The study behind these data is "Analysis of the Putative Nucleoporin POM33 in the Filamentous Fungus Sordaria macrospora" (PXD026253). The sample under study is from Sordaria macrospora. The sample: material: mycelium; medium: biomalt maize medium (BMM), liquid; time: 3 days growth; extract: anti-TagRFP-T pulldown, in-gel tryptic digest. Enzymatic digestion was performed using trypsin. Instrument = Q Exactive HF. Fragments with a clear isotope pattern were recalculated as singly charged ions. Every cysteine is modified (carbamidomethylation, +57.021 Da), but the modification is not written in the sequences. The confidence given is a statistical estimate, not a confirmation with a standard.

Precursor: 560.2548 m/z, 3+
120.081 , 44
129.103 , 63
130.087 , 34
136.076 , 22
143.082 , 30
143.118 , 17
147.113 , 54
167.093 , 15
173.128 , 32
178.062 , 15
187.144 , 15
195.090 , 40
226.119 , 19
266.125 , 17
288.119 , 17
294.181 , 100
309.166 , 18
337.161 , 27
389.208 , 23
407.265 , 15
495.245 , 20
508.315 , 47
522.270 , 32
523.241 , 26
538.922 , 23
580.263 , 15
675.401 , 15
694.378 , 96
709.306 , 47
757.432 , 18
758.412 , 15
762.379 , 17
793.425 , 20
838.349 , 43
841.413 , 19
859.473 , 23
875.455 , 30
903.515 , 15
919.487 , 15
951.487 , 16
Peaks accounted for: 147.11 = y1 +K | 294.18 = y2 +F | 407.27 = y3 +I | 508.32 = y4 +T | 694.38 = y6 +GE | 841.41 = y7 +M[Oxidation] | 143.08 = b2 +AA | 337.16 = b4 +GH | 523.24 = b5 +W | 580.26 = b6 +G | 709.31 = b7 +E | 838.35 = b8 +E | 129.10 = y1-H2O | 130.09 = y1-NH3 | 309.17 = a4 | 495.25 = a5 | 538.92 = prec-CH4SO^3 | 167.09 = internal-GH-CO | 195.09 = internal-GH | 266.13 = internal-AGH | 288.12 = internal-GET | 120.08 = immonium F
Ranking:
* AAGHWGEEM[Oxidation]GETIFK - 99%
PTMs: oxidation on M9
Theoretical neutral mass: 1677.7457 Da
Source protein: Guanine nucleotide-exchange factor SEC12 (SMACR_06448, A0A8S8ZIM4)
Position in protein: 650-664
Protein's organism: Sordaria macrospora